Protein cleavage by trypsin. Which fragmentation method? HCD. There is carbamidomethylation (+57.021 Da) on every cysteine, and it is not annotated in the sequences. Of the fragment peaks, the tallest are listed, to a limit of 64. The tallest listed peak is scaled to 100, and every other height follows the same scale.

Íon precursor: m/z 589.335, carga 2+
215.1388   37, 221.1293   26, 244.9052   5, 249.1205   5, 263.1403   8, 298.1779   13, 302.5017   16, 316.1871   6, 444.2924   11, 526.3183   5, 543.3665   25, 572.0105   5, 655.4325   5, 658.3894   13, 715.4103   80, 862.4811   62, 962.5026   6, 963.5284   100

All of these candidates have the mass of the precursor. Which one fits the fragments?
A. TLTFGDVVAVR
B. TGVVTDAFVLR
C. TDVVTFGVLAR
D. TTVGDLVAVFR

Best fit: A

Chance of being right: 99%
Explained peaks:
  444.2924 y(4)
  543.3665 y(5)
  658.3894 y(6)
  715.4103 y(7)
  862.4811 y(8)
  963.5284 y(9)
  215.1388 b(2)
  316.1871 b(3)
  298.1779 b(3)-H2O